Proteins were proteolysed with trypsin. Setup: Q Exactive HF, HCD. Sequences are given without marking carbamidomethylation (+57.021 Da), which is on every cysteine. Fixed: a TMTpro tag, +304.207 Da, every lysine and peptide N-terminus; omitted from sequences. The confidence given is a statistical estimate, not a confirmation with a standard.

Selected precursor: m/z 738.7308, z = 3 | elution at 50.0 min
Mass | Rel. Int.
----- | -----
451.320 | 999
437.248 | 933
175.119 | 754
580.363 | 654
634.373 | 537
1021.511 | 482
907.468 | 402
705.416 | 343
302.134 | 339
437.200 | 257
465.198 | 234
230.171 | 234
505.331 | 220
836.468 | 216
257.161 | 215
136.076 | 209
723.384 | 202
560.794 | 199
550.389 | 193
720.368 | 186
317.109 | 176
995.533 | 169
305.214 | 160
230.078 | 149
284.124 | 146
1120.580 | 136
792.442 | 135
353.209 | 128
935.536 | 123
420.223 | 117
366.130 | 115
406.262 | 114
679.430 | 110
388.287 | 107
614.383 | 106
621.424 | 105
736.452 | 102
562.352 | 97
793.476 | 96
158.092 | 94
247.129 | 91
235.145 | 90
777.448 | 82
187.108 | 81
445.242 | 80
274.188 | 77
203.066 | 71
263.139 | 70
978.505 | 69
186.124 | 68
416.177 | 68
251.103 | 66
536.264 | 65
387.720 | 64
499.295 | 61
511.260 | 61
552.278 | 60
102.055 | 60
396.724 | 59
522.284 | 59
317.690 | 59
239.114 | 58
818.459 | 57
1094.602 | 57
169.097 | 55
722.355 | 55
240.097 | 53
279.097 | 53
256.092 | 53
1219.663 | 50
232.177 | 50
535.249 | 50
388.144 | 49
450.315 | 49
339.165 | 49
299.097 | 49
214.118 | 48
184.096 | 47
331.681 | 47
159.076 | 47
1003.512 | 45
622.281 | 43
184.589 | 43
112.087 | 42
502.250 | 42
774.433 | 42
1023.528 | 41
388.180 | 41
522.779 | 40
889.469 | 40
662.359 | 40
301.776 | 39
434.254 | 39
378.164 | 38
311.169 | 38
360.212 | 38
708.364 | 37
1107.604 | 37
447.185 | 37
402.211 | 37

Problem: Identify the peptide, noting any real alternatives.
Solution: TVEASDNVVSDNVEK
How sure: very strong

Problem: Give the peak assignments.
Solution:
451.32: y1
580.36: y2
634.37: b3
1021.51: b7
907.47: b6
705.42: b4
302.13: internal VSD
505.33: b2
317.11: internal SDN
995.53: y6
305.21: whole tag
284.12: internal VSD-H2O
1120.58: b8
792.44: b5
406.26: b1
679.43: y3
562.35: y2-H2O
793.48: y4
978.51: y6-NH3
416.18: internal SDNV
102.06: Imm-E
1094.60: y7
388.14: internal ASDN
299.10: internal SDN-H2O
774.43: b5-H2O

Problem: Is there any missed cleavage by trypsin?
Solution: There are none.

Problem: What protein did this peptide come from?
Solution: Protein WEAK CHLOROPLAST MOVEMENT UNDER BLUE LIGHT 1 (WEB1, O48724), residues 6 to 20 (other genes whose proteins hold it: 2).

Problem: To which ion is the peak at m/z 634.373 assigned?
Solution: You are looking at b3 at m/z 634.373, which corresponds to the first 3 residues (TVE), charge 1+.

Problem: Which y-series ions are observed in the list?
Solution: y1, y2, y3, y4, y6 and y7.